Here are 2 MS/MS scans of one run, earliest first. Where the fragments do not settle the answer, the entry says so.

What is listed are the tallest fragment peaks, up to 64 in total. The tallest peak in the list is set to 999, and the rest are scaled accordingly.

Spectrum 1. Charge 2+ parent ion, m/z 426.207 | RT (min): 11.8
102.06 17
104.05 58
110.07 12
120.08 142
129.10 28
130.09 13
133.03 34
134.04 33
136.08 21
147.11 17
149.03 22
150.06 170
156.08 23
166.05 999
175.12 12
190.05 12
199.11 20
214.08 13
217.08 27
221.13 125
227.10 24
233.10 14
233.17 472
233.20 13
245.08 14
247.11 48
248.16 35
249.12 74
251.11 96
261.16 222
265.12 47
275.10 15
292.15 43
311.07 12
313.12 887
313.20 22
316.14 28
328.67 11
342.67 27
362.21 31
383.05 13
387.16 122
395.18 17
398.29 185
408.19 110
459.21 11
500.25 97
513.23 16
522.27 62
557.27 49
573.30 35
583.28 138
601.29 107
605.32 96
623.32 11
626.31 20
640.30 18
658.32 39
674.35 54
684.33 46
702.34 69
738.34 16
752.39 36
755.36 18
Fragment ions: none
Sequence: unidentified
Precursor neutral mass: 850.399 Da

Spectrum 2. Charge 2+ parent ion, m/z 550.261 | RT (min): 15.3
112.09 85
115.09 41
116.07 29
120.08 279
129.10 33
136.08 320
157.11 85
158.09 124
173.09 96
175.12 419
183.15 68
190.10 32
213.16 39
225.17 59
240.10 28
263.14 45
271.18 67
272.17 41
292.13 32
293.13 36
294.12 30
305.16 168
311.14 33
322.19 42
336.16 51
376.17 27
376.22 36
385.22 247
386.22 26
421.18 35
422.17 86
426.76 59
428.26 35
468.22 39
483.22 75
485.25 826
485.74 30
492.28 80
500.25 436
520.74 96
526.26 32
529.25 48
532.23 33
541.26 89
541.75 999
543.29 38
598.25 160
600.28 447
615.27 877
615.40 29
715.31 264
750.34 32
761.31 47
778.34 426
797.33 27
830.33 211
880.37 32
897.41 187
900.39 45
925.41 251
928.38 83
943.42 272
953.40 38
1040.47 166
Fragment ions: 175.12: y1 +R; 322.19: y2 +F; 485.25: y3 +Y; 600.28: y4 +D; 715.31: y5 +D; 943.42: y7 +VE; 385.22: b3 +RVE; 500.25: b4 +D; 615.27: b5 +D; 778.34: b6 +Y; 925.41: b7 +F; 157.11: y1-H2O; 158.09: y1-NH3; 305.16: y2-NH3; 468.22: y3-NH3; 292.13: y4-NH3^2+; 483.22: b4-NH3; 598.25: b5-NH3; 761.31: b6-NH3; 750.34: a6; 897.41: a7; 541.26: prec-H2O^2+; 541.75: prec-NH3^2+; 311.14: int. YF; 112.09: Imm-R-NH3; 120.08: Imm-F; 136.08: Imm-Y
Sequence: RVEDDYFR (prob. 70%)
Precursor neutral mass: 1098.507 Da

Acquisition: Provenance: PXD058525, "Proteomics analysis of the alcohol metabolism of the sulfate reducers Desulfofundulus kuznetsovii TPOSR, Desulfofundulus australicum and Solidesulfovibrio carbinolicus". Conditions of this sample: organism: Desulfofundulus kuznetsovii; strain: TPOSR; material: cells; genotype: wild type; treatment: electron donor: butanol; dose: 5 mM; medium: sulfate basal medium with cobalt and vitamin B12; time: mid-exponential phase; setting: 55 °C. Enzyme: trypsin. Mass spectrometer: Orbitrap Exploris 480. Fragmentation method: HCD.